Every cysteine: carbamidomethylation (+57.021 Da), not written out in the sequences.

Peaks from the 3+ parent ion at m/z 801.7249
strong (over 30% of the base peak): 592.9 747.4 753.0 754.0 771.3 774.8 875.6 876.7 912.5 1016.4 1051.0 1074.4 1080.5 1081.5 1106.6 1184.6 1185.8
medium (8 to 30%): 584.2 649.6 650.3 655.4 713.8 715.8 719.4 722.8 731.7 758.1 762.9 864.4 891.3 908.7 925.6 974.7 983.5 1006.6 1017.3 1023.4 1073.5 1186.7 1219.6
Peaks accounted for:
| m/z | ion |
|---|---|
| 592.9 | y10²⁺ |
| 1184.6 | y10 |
| 753.0 | y19³⁺ |
| 1080.5 | y18²⁺ |
| 1185.8 | y10 iso1 |
| 1106.6 | b9 |
| 875.6 | y7 |
| 891.3 | b15²⁺ |
| 864.4 | b7 |
| 974.7 | y8 |
| 715.8 | b12²⁺ |
| 1219.6 | b10 |
| 713.8 | y12²⁺ |
| 1006.6 | y17-H2O²⁺ |
| 925.6 | b16-H2O²⁺ |
| 649.6 | y11²⁺ |
| 908.7 | y15²⁺ |
Best hit: FPETLM[+15.9949]EIEIPIVDHSTCQK
Probability correct: 90%
Modified residues: oxidation on M6; Backbone bonds with an ion: 10 of 19; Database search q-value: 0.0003; Organism: Homo sapiens; Measured neutral mass: 2402.153 Da

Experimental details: Origin (species): Homo sapiens. Experimental condition: material: blood plasma, immunodepleted of 14 abundant proteins. Proteolysis: trypsin. Recorded with CID fragmentation (instrument: LTQ Orbitrap Elite). Expect fragment mass errors of up to 0.5 m/z.